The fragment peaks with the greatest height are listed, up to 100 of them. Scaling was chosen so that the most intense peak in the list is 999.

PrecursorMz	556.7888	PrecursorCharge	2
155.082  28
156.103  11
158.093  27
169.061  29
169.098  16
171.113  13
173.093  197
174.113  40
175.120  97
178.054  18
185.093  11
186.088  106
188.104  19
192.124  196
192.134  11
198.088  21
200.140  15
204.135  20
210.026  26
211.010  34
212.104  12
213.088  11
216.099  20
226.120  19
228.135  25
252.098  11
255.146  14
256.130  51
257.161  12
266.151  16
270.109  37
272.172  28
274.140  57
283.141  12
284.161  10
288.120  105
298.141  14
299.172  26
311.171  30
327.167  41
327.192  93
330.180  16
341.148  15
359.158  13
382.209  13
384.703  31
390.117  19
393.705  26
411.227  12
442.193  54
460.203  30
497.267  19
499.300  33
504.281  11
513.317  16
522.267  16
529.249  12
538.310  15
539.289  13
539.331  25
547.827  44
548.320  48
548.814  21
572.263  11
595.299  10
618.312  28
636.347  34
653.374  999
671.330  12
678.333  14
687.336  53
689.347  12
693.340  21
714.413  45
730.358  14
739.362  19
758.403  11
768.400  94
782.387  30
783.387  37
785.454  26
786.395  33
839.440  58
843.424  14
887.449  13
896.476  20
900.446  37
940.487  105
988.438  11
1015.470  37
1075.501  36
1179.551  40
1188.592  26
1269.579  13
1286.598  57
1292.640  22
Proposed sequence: TATADPGPLNR
Confidence: firm
Precursor error: +0.8 ppm; Share of listed intensity explained: 56%; Backbone bonds with an ion: 6 of 10; From protein: Flagellar associated protein (CHLRE_02g081050v5, A0A2K3E0J7); Taxon: Chlamydomonas reinhardtii; Cleavage: one end was not made by the enzyme; Residues the ladder does not order: T1-A2, P6-G7, P8-N10
Peak annotations:
y1 175.120
y4 499.300
y6 653.374
y6 2+ 327.192
y7 768.400
y7 2+ 384.703
y8 839.440
y9 940.487
b2 173.093
b3 274.140
b5 460.203
y1-NH3 158.093
y5-NH3 539.289
y6-NH3 636.347
b2-H2O 155.082
b3-H2O 256.130
b4-H2O 327.167
b5-H2O 442.193
internal-DP-CO 185.093
internal-LN-CO 200.140
internal-DP 213.088
internal-LN 228.135
internal-DPG 270.109
internal-TAD 288.120
internal-ADPG 341.148
internal-ATAD 359.158
internal-GPLN 382.209

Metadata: The sample was prepared from Chlamydomonas reinhardtii. Digestion was done with trypsin. Acquired on Orbitrap Exploris 480.